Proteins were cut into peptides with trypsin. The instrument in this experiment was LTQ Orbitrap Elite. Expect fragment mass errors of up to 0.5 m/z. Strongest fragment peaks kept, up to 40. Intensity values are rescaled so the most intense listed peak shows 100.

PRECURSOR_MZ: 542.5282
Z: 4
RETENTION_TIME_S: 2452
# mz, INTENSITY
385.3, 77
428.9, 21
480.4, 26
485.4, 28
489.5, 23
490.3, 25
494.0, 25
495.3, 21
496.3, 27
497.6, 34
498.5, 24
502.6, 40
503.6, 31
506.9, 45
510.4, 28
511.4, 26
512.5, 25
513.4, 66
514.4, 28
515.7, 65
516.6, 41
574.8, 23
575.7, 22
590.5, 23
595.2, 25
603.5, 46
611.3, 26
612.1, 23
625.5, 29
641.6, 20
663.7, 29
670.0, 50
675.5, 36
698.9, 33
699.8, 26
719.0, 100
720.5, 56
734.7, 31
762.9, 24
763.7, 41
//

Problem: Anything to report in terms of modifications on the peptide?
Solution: Affirmative: oxidation on M3.

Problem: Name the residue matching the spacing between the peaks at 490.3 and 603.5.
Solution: Difference 113.2, in line with leucine or isoleucine (L/I) (residue mass 113.1).

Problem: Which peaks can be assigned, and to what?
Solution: 719.0 -> y13^2, 385.3 -> y3, 513.4 -> y4, 720.5 -> b14^2, 670.0 -> b13^2, 603.5 -> b6, 675.5 -> y12^2, 514.4 -> y4 iso1, 611.3 -> y11^2, 490.3 -> b5, 641.6 -> y5

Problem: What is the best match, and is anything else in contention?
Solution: AAM(ox)EALQSQALHATSQQPLR
Assignment confidence: 99%

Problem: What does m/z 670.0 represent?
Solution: The ion b13^2 gives the peak at m/z 670.0; it corresponds to the first 13 residues (AAMEALQSQALHA), charge 2+.

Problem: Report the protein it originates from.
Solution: Septin-8 (Septin8, B0BNF1), residues 403 to 422.

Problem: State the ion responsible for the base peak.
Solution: The peak at m/z 719.0 comes from y13^2, that is, the last 13 residues (SQALHATSQQPLR), charge 2+.

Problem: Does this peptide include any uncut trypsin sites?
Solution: There are none.